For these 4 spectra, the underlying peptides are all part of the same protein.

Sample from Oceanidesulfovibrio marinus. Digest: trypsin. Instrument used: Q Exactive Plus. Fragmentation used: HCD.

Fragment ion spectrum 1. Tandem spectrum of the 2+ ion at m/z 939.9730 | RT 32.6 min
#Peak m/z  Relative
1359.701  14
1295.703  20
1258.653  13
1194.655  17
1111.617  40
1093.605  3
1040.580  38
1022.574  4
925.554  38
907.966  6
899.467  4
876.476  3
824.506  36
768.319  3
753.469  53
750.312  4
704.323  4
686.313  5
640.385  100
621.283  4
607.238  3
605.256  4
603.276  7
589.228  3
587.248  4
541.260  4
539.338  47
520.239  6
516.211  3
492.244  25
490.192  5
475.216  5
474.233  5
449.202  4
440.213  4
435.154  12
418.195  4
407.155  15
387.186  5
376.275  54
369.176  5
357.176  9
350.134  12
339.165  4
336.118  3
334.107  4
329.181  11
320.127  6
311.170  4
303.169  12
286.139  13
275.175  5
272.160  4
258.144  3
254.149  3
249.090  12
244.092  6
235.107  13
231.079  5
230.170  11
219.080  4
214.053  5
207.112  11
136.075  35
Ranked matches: {"YADGLTM(+15.99)ADTAITYK(+229.16)": 0.99}
Peaks accounted for: 136.075 Y immonium, 207.112 a2, 219.080 internal-M(+15.99)A, 230.170 tag ion, 231.079 internal-TM(+15.99)-H2O, 235.107 b2, 244.092 internal-ADG, 249.090 internal-TM(+15.99), 254.149 internal-GLT-H2O, 272.160 internal-GLT, 286.139 internal-DGL, 320.127 internal-TM(+15.99)A, 334.107 internal-M(+15.99)AD, 350.134 b3, 357.176 internal-ADGL, 376.275 y1, 387.186 internal-DGLT, 407.155 b4, 435.154 internal-TM(+15.99)AD, 492.244 a5, 520.239 b5, 539.338 y2, 603.276 b6-H2O, 621.283 b6, 640.385 y3, 704.323 b7-CH4SO, 750.312 b7-H2O, 753.469 y4, 768.319 b7, 824.506 y5, 907.966 precursor-CH4SO++, 925.554 y6, 1022.574 y7-H2O, 1040.580 y7, 1093.605 y8-H2O, 1111.617 y8, 1194.655 y9-CH4SO, 1258.653 y9, 1295.703 y10-CH4SO, 1359.701 y10

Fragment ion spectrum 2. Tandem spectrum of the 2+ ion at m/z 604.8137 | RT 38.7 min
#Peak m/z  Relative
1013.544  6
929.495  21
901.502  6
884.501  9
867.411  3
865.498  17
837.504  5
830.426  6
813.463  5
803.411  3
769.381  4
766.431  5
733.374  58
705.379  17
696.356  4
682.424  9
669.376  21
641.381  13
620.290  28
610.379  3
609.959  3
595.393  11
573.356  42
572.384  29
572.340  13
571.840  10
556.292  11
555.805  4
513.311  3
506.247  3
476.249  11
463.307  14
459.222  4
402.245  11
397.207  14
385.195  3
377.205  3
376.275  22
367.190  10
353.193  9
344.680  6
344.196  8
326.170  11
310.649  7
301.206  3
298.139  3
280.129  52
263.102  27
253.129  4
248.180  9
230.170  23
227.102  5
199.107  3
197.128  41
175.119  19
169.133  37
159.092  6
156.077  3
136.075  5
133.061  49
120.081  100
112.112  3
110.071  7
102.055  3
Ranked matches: {"(+229.16)-M(+15.99)ENIPVFN": 0.99}
Peaks accounted for: 102.055 E immonium, 120.081 F immonium, 133.061 y1, 230.170 tag ion, 263.102 y2-NH3, 280.129 y2, 344.196 internal-PVF, 377.205 b1, 459.222 y4-NH3, 476.249 y4, 506.247 b2, 556.292 b3-CH4SO, 620.290 b3, 669.376 b4-CH4SO, 705.379 a4, 733.374 b4, 766.431 b5-CH4SO, 830.426 b5, 865.498 b6-CH4SO, 901.502 a6, 929.495 b6

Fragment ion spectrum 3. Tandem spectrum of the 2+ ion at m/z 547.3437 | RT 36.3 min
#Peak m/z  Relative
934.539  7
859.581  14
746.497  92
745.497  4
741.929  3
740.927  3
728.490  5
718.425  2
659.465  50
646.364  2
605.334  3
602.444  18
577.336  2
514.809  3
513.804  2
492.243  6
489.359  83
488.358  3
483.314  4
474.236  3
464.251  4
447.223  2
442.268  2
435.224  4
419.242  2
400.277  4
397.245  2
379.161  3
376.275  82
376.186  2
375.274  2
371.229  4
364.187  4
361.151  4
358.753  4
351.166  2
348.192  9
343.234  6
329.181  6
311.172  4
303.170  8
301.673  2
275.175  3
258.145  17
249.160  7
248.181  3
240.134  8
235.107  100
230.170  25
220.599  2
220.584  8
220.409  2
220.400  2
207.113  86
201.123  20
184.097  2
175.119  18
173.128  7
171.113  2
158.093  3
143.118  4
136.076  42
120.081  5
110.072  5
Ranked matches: {"AYISGLLK(+229.16)": 0.99}
Peaks accounted for: 136.076 Y immonium, 143.118 internal-GL-CO, 171.113 internal-GL, 173.128 internal-IS-CO, 201.123 internal-IS, 207.113 a2, 230.170 tag ion, 235.107 b2, 240.134 internal-ISG-H2O, 258.145 internal-ISG, 348.192 b3, 364.187 internal-YIS, 371.229 internal-ISGL, 376.275 y1, 435.224 b4, 464.251 a5, 474.236 b5-H2O, 489.359 y2, 492.243 b5, 577.336 a6, 602.444 y3, 605.334 b6, 659.465 y4, 728.490 y5-H2O, 746.497 y5, 859.581 y6

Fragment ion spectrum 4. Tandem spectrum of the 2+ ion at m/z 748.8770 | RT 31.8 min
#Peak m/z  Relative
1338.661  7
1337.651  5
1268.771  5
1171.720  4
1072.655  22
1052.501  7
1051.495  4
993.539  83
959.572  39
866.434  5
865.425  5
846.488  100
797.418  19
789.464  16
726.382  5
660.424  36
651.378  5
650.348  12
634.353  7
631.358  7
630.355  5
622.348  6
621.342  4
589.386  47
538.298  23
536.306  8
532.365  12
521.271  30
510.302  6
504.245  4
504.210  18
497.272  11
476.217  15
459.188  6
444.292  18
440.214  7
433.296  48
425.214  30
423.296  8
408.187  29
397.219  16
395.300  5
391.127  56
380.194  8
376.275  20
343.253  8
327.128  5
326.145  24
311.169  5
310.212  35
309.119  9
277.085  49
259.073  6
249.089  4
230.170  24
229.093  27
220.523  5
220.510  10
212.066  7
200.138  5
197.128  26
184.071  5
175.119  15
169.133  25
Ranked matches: {"M(+15.99)ENIPVFNC(+57.02)K(+229.16)": 0.99}
Peaks accounted for: 230.170 tag ion, 249.089 a2, 259.073 b2-H2O, 277.085 b2, 310.212 internal-IPV, 327.128 b3-CH4SO, 376.275 y1, 391.127 b3, 440.214 b4-CH4SO, 476.217 a4, 497.272 y6++, 504.210 b4, 536.306 y2, 650.348 y3, 797.418 y4, 993.539 y6

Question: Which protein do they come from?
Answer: Glutamine synthetase (DQK91_03950, A0A6P1ZJN8).

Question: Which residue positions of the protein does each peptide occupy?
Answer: MENIPVFN (1-8), MENIPVFNCK (1-10), YADGLTMADTAITYK (202-216), AYISGLLK (274-281).

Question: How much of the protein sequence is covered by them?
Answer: Sequence coverage: 33/448 residues, 7%.